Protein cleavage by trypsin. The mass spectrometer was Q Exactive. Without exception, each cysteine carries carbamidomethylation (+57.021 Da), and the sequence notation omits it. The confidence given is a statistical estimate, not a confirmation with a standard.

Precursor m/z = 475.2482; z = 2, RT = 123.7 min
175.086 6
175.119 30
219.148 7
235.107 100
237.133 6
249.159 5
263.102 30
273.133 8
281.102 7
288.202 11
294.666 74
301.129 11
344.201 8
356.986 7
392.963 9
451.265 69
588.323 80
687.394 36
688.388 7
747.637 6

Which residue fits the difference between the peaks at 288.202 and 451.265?
The residue matching the gap of 163.063 is tyrosine (Y), residue mass 163.063.

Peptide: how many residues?
Number of residues: 7.

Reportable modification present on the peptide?
Modifications to report: none.

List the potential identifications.
  DFVHYLR: 99%

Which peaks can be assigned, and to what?
175.119 (y1), 235.107 (a2), 237.133 (int(VH)), 263.102 (b2), 273.133 (int(HY-CO)), 288.202 (y2), 294.666 (y4++), 301.129 (int(HY)), 344.201 (y5++), 451.265 (y3), 588.323 (y4), 687.394 (y5)

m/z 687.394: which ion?
The peak at m/z 687.394 is y5: the last 5 residues (VHYLR), charge 1+.

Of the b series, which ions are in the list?
b2.

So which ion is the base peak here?
That peak, m/z 235.107, is a2: the first 2 residues (DF), charge 1+, minus CO.